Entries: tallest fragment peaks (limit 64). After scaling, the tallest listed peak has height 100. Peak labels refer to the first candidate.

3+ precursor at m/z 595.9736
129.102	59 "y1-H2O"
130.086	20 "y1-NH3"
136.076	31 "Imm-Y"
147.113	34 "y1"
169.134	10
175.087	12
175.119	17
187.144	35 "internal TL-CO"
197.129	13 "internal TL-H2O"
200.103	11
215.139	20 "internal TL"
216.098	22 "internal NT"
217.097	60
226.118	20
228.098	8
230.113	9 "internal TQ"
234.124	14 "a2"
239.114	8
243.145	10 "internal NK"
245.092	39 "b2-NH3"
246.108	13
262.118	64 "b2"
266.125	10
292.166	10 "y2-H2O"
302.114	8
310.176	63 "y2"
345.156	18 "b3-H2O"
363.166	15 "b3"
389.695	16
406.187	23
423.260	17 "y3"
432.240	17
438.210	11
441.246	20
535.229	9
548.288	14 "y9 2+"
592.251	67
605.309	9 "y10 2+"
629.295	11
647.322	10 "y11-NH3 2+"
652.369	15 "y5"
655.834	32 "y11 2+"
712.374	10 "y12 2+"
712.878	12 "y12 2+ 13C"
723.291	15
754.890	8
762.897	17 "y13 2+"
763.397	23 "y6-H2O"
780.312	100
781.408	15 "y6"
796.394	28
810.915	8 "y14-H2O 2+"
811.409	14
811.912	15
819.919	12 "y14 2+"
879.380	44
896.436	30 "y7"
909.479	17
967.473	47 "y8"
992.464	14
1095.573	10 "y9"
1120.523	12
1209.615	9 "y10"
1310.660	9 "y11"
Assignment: FNTLTNKADETQIYK
Confidence: confident
Modifications: none
Formula: C79H124N20O27
Calculated mass: 1784.8945 Da
Mass error: +2.5 ppm
Explained intensity: 56%
Probably co-isolated: SGTLATHQIVGMGEAC[Carbamidomethyl]R/3 at m/z 596.62, with y1 175.12, b3 246.11, y3 406.19, y4 535.23, y5 592.25, y6 723.29, y7 780.31, b8 796.39, y8 879.38, b9 909.48, y9 992.46, y10 1120.52

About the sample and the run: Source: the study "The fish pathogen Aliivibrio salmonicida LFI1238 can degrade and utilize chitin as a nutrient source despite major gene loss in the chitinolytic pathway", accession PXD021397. The origin of the sample is Aliivibrio salmonicida LFI1238. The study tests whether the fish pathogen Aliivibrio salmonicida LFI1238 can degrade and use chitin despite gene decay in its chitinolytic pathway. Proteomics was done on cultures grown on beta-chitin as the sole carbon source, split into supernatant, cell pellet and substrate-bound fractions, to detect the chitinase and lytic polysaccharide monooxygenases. Sample conditions: strain: LFI1238; medium: minimal medium with 1% beta-chitin as sole carbon source; time: mid-exponential phase. Protein cleavage by trypsin. The spectra come from Q Exactive, and fragmentation was by HCD.